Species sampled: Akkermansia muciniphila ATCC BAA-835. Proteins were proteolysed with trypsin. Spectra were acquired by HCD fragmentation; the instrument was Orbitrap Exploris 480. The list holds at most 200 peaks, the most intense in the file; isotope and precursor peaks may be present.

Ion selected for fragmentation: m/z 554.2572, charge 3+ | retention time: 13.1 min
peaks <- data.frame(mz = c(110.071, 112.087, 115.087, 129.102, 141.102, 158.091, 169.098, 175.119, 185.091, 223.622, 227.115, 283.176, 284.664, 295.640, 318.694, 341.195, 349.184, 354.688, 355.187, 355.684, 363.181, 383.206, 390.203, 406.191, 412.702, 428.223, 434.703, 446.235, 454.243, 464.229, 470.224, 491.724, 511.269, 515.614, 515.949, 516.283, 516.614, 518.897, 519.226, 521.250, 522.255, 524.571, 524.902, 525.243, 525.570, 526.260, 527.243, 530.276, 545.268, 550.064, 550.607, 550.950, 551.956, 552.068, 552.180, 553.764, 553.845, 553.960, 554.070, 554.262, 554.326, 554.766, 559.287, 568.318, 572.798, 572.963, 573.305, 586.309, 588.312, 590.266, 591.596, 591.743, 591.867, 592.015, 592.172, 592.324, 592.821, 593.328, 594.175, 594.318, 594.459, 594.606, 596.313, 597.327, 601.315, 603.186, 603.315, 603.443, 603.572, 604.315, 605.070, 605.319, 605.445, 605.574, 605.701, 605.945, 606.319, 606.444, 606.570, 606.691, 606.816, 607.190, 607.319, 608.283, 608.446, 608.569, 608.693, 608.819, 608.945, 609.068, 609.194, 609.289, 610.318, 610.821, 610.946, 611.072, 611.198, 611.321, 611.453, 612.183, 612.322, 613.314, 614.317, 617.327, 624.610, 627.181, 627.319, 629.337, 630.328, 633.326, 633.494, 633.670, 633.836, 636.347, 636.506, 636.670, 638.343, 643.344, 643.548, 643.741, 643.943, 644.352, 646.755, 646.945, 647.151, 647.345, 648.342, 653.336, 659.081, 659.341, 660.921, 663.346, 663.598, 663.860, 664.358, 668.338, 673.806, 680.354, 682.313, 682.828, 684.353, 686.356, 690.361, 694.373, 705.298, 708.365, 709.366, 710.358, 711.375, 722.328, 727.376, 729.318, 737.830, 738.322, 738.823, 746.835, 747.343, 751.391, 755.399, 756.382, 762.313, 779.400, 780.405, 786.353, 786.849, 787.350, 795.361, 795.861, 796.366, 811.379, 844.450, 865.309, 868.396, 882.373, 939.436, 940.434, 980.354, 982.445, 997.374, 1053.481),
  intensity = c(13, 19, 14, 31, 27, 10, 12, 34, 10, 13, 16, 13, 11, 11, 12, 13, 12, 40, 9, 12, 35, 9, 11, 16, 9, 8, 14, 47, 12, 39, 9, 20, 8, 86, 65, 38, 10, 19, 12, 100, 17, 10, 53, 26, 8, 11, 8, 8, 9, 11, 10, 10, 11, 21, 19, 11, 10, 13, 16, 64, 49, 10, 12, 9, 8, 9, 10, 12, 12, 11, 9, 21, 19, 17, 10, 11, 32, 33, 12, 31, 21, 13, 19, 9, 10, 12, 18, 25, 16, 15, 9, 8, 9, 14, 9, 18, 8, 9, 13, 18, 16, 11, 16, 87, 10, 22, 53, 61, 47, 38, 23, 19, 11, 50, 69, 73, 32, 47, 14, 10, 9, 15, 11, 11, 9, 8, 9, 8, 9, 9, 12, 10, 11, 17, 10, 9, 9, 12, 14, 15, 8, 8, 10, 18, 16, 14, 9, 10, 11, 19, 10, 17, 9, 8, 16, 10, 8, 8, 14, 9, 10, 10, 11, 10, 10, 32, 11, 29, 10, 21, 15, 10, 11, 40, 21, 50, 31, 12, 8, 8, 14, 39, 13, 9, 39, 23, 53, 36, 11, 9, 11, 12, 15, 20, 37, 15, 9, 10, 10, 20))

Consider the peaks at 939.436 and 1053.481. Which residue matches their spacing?
Subtraction gives 114.045, which matches the residue mass of asparagine (N) (114.043).

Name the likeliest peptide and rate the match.
APERPIDCGNSGTGMR
How sure: 0.99

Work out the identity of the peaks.
521.25,y5
608.28,y6
795.36,y15^2
746.84,y14^2
738.32,y14-NH3^2
779.40,b7
786.85,y15-NH3^2
464.23,y4
939.44,b9
795.86,y15^2 isotope
363.18,y3
175.12,y1
708.37,PERPID internal
747.34,y14^2 isotope
141.10,a2
787.35,y15-NH3^2 isotope
738.82,y14-NH3^2 isotope
722.33,y7
1053.48,b10
112.09,imm. R-NH3
522.26,y5 isotope
940.43,b9 isotope
647.35,b6-NH3
762.31,y8-NH3
682.31,y13^2
780.41,b7 isotope
169.10,b2
454.24,b4
796.37,y15^2 2nd isotope
590.27,y6-H2O
295.64,y6-H2O^2
709.37,PERPID internal isotope
390.20,b7^2
737.83,y14-H2O^2
997.37,y10
158.09,y1-NH3
705.30,y7-NH3
470.22,b9^2
383.21,PER internal
786.35,y15-H2O^2
980.35,y10-NH3
527.24,b10^2
673.81,y13-NH3^2